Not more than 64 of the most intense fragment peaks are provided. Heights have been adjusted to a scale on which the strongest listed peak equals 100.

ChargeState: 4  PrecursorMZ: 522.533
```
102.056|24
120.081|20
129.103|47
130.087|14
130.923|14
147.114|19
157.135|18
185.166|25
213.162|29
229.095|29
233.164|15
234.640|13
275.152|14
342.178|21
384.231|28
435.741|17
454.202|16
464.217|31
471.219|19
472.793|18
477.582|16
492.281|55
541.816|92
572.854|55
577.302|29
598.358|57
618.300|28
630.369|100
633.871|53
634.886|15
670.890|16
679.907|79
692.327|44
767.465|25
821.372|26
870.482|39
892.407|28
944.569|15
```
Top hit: KGDYIDEAIVLCHDVLRK - 99%
Modifications: none
Molecular formula: C92H151N25O28S
Bond coverage: 10 of 17
Observed mass: 2086.103 Da
Order not shown by the fragments: K1-Y4, H13-R17
Labelled peaks:
```
102.056|24 = E immonium
120.081|20 = unassigned
129.103|47 = y1-H2O
130.087|14 = y1-NH3
130.923|14 = unassigned
147.114|19 = y1
157.135|18 = unassigned
185.166|25 = internal-IV-CO
213.162|29 = internal-IV
229.095|29 = unassigned
233.164|15 = unassigned
234.640|13 = unassigned
275.152|14 = unassigned
342.178|21 = unassigned
384.231|28 = y6 2+
435.741|17 = y7 2+
454.202|16 = unassigned
464.217|31 = b4
471.219|19 = unassigned
472.793|18 = unassigned
477.582|16 = unassigned
492.281|55 = y8 2+
541.816|92 = y9 2+
572.854|55 = unassigned
577.302|29 = b5
598.358|57 = y10 2+
618.300|28 = unassigned
630.369|100 = unassigned
633.871|53 = y11 2+
634.886|15 = unassigned
670.890|16 = unassigned
679.907|79 = unassigned
692.327|44 = b6
767.465|25 = y6
821.372|26 = b7
870.482|39 = y7
892.407|28 = b8
944.569|15 = unassigned
```

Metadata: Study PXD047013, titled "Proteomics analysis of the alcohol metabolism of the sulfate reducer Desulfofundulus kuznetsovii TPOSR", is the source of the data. The sample was obtained from Desulfofundulus sp. TPOSR. Conditions of this sample: strain: TPOSR (DSM 110707); genome: GCF_011393055.1; material: cells; treatment: lactate (20 mM) as electron donor; time: mid-exponential phase. The digest was prepared with trypsin. Acquisition details: instrument Orbitrap Exploris 480, fragmentation HCD.